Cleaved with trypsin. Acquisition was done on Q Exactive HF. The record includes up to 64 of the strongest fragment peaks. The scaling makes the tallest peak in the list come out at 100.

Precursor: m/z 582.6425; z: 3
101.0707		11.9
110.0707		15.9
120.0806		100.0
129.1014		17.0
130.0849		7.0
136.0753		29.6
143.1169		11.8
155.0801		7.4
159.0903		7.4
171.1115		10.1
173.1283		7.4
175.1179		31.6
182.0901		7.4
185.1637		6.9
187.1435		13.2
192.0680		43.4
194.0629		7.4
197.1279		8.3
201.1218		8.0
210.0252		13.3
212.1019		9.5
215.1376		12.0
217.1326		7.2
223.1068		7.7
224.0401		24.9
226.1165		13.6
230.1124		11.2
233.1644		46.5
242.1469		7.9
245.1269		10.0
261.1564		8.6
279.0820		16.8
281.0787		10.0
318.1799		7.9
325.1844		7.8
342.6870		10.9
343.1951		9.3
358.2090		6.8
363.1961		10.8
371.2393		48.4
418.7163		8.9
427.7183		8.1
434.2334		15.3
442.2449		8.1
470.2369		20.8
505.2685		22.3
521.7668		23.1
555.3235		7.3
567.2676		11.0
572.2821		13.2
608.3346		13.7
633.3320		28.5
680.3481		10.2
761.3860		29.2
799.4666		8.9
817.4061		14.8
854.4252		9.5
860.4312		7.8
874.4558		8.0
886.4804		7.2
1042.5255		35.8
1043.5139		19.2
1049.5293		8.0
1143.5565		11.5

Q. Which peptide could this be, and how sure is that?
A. FLGATITPQHLMFNR
Match confidence: very likely, 95%
Not ruled out: none found

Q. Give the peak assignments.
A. immonium Q (101.0707), immonium H (110.0707), immonium F (120.0806), y1 (175.1179), internal GAT-18 (212.1019), internal GAT (230.1124), a2 (233.1644), internal LGA (242.1469), b2 (261.1564), b3 (318.1799), internal LGAT (343.1951), y8^2 (521.7668), y4 (567.2676), y9^2 (572.2821), y5 (680.3481), y6 (817.4061), y8 (1042.5255), b10-17 (1049.5293), y9 (1143.5565)
Probably co-isolated: PGAPFITSTLQQAASTR [z=3] - b2 (155.0801), b3 (226.1165), y3 (363.1961), y4 (434.2334), b5 (470.2369), y5 (505.2685), y7 (761.3860)